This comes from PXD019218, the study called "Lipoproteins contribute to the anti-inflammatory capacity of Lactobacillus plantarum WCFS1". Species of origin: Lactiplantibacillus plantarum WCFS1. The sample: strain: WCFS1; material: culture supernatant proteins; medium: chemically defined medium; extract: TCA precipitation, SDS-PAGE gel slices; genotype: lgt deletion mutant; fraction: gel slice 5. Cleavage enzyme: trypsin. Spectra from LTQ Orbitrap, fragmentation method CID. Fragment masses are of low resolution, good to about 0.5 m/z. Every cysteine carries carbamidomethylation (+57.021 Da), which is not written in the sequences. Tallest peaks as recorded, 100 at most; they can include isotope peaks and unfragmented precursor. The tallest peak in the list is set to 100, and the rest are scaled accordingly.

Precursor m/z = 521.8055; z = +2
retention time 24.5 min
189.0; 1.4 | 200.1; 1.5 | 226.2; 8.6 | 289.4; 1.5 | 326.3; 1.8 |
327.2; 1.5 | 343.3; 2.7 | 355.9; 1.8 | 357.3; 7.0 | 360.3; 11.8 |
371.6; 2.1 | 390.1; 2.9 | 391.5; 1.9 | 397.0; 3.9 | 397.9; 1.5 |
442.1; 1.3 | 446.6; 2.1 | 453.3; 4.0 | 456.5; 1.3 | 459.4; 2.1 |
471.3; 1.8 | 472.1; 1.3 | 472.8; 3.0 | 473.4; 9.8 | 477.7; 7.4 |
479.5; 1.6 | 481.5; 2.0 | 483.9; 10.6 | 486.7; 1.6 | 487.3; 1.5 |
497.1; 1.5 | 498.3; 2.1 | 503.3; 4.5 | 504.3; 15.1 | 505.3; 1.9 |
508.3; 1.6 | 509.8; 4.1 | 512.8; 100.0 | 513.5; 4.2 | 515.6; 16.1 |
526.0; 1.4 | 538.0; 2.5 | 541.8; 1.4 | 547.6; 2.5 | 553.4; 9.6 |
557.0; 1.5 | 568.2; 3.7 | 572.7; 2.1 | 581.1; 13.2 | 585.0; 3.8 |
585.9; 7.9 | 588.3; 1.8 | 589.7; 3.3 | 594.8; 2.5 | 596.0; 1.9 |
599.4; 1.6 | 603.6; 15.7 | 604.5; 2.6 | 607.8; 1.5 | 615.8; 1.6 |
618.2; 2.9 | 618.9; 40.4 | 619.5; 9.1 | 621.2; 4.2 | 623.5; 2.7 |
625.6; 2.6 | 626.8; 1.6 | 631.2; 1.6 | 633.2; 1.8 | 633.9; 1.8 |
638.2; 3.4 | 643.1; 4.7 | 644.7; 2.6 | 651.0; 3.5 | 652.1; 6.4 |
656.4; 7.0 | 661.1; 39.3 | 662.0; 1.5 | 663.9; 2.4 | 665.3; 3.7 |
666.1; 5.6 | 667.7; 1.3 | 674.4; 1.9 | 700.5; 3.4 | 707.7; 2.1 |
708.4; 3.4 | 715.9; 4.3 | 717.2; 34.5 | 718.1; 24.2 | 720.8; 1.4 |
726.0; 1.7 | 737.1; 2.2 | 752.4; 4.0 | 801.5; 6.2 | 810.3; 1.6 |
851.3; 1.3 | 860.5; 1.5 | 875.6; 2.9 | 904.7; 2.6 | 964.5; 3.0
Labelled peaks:
360.3 → y3 +ANR
473.4 → y4 +I
700.5 → y6 +NL
801.5 → y7 +T
553.4 → b5-NH3
512.8 → precursor-H2O^2
Shortlist:
* QLTNLIANR [98%]
Modifications: none
Formula: C44H79N15O14
Error: +3.2 ppm
Share of listed intensity explained: 24%
Backbone bonds with an ion: 4 of 8
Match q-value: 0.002
Source protein: Acyltransferase (lp_0856, F9UM68)
Species: Lactiplantibacillus plantarum
Measured neutral mass: 1041.596 Da
Order not shown by the fragments: Q1-L2, N4-L5, A7-R9